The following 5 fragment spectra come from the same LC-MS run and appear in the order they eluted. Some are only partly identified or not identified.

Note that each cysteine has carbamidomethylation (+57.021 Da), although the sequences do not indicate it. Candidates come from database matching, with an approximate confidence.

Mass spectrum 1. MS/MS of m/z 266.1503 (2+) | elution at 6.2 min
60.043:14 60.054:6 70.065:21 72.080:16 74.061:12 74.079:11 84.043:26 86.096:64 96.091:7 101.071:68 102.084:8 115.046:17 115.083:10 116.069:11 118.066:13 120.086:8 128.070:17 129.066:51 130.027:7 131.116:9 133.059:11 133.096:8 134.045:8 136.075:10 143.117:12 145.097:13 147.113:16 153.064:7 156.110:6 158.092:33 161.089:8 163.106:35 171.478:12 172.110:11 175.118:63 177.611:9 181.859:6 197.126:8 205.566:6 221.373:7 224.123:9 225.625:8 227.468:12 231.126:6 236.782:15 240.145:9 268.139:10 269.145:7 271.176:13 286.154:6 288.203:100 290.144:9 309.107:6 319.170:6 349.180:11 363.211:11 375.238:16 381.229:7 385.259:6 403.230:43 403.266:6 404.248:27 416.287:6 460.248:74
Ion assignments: no ion series assigned
Suggested sequence: no confident match

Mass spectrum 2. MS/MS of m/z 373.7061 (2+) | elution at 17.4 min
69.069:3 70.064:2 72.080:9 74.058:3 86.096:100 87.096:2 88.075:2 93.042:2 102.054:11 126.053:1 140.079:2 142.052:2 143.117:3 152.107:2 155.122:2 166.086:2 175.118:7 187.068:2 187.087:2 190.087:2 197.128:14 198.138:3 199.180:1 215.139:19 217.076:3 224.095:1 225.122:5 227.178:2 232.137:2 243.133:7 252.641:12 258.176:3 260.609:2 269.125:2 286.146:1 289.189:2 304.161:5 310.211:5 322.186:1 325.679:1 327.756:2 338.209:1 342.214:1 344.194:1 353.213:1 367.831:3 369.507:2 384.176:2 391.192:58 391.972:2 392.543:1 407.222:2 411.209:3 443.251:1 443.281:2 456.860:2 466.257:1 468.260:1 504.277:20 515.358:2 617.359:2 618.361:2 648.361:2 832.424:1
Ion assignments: no ion series assigned
Suggested sequence: no peptide assigned

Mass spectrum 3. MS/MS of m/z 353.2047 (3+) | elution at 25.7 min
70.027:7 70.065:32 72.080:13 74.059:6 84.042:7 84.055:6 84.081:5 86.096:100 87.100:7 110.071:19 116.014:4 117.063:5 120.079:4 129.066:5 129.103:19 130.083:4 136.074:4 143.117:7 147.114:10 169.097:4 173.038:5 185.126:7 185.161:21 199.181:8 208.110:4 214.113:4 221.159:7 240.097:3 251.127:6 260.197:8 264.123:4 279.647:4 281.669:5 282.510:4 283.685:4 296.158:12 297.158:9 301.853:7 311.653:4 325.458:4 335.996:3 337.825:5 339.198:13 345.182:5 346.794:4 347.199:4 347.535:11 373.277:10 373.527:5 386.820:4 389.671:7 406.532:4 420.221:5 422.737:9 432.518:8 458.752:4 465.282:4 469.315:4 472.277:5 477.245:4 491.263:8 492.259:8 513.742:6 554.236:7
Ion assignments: no ion series assigned
Suggested sequence: unassigned

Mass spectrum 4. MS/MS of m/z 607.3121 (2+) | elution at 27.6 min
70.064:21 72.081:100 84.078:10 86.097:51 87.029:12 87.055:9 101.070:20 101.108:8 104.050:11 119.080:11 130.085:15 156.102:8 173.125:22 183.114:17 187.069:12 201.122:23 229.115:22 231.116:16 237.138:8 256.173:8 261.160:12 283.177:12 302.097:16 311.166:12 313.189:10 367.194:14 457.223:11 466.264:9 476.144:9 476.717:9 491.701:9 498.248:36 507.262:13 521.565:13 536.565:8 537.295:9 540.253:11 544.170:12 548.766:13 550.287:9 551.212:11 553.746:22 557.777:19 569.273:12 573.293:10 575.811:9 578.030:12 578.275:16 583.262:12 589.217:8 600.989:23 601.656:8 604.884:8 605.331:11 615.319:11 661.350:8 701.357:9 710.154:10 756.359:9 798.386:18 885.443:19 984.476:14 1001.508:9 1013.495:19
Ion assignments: 367.194 [y3]; 466.264 [y4]; 537.295 [y5]; 885.443 [y8]; 1013.495 [y9]; 507.262 [y9++]; 557.777 [y10++]; 201.122 [b2]; 130.085 [y1-NH3]; 498.248 [y9-H2O++]; 548.766 [y10-H2O++]; 183.114 [b2-H2O]; 311.166 [b3-H2O]; 173.125 [a2]; 72.081 [Imm-V]; 87.055 [Imm-N]; 101.070 [Imm-Q]
Suggested sequence: VTQSNFAVGYK [80%]

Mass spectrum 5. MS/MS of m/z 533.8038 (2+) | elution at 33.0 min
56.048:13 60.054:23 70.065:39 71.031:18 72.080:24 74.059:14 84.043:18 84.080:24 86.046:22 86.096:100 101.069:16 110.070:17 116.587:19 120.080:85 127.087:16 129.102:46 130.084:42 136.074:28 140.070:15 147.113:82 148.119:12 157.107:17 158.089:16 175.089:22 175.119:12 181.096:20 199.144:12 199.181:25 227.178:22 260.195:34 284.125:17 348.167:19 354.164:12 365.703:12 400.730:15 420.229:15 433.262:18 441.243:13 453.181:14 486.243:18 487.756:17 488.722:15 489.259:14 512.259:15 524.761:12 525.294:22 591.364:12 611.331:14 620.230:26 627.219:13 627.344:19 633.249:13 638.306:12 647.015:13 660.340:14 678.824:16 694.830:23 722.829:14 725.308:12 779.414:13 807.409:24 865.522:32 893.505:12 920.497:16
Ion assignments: 147.113 [y1]; 260.195 [y2]; 660.340 [b5]; 807.409 [b6]; 920.497 [b7]; 129.102 [y1-H2O]; 130.084 [y1-NH3]; 779.414 [a6]; 525.294 [precursor-NH3++]; 72.080 [Imm-V]; 84.043 [Imm-E-H2O]; 84.080 [Imm-K-NH3]; 86.096 [Imm-L/I]; 101.069 [Imm-Q]; 120.080 [Imm-F]
Suggested sequence: RVFQEFIK [35%]

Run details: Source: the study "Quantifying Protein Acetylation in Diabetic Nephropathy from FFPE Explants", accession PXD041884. Source organism: Homo sapiens. The sample: material: kidney explant tissue (formalin-fixed paraffin-embedded); clinical group: diabetic kidney disease. The protease here was trypsin. The instrument was 6550 iFunnel Q-TOF LC/MS, and the fragmentation method was CID.